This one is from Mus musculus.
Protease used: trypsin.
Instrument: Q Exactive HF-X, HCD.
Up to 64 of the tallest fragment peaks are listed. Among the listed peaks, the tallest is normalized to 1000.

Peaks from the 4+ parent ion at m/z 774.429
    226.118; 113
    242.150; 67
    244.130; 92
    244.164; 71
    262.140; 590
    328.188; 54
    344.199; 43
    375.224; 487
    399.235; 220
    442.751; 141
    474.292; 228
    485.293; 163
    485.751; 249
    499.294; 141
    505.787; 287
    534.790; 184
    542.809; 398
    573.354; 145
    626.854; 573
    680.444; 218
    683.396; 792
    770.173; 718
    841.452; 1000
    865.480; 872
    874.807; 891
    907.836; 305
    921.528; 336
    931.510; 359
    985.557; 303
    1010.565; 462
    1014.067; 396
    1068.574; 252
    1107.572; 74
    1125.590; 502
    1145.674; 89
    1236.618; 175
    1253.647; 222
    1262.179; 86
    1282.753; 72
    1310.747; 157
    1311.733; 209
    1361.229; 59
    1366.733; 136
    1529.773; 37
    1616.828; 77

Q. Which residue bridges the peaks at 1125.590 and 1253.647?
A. The difference is 128.057, which corresponds to glutamine (Q), residue mass 128.059.

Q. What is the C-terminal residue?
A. K = lysine.

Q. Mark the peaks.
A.
- 262.140: y2
- 375.224: y3
- 474.292: y4
- 931.510: y8
- 1068.574: y9
- 534.790: y9²⁺
- 1125.590: y10
- 1253.647: y11
- 1366.733: y12
- 1616.828: y14
- 399.235: b6²⁺
- 442.751: b7²⁺
- 499.294: b8²⁺
- 542.809: b9²⁺
- 626.854: b11²⁺
- 683.396: b12²⁺
- 921.528: b16²⁺
- 985.557: b17²⁺
- 1014.067: b18²⁺
- 841.452: b22³⁺
- 244.130: y2-H2O
- 1107.572: y10-H2O
- 1236.618: y11-NH3
- 1262.179: y23-NH3²⁺
- 770.173: parent-NH3⁴⁺
- 242.150: LQ internal
- 328.188: EVV internal

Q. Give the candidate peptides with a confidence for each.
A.
  RRELLESISPALLSYLQGHTQEVVLDK (almost certain)

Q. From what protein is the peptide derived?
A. Pumilio homolog 3 (Pum3, Q8BKS9), residues 478 to 504.

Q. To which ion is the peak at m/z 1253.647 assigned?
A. At m/z 1253.647 the ion is y11, which denotes the last 11 residues (QGHTQEVVLDK), charge 1+.